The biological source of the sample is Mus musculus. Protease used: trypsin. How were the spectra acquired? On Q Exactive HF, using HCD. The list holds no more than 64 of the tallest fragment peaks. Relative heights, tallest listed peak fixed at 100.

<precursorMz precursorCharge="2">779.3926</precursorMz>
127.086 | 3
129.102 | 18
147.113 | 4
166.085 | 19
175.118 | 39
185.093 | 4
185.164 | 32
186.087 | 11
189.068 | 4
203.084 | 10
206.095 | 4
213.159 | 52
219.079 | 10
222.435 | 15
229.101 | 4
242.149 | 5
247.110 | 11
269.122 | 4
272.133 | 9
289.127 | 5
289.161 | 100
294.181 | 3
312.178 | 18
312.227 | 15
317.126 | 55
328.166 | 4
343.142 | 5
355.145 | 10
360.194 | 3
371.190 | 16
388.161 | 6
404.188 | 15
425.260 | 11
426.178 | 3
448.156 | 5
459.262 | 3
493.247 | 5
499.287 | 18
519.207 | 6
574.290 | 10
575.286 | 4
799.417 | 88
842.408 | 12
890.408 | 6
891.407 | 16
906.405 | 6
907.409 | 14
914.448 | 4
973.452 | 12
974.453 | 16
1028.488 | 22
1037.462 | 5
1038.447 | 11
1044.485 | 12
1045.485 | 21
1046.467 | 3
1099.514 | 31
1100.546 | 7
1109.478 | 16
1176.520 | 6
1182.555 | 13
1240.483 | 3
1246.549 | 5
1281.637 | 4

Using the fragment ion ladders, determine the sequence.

Since the precursor at m/z 779.3926 has charge 2+, its neutral mass is 1556.771 Da.

y ions, from the C-terminus, starting at water plus a proton (19.018):
y1 175.118: +156.100 = R
y2 312.178: +137.060 = H
y3 425.260: +113.082 = L/I
y? 799.417: +374.157 = a stretch that the mass alone does not identify
y? 914.448: +115.031 = D
y? 1028.488: +114.040 = N
y? 1099.514: +71.026 = A
y? 1246.549: +147.035 = M(+15.99)
Gap from the last y ion to MH+: 311.23 = a stretch that the mass alone does not identify

b series from the N-terminal end, starting value H+ (1.007):
b2 213.159: +212.152 = possibly L/I + V
b3 312.227: +99.068 = V
b4 459.262: +147.035 = M(+15.99)

The steps fix {212.152}VM[Oxidation]AND{374.157}LHR, where a mass stands for residues that they leave open. Read L as L or I.

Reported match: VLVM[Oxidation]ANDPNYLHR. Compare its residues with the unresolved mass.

212.152 = VL (calculated 212.152)
374.157 = PNY (calculated 374.159)
The peptide's calculated mass is 1556.777 Da.

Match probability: 0.99
Assignments: 175.12 (y1); 185.16 (a2); 213.16 (b2); 312.18 (y2); 312.23 (b3); 360.19 (internal-LVM[Oxidation]); 425.26 (y3); 459.26 (b4); 799.42 (y6); 914.45 (y7); 1028.49 (y8); 1099.51 (y9); 1182.56 (y10-CH4SO); 1246.55 (y10)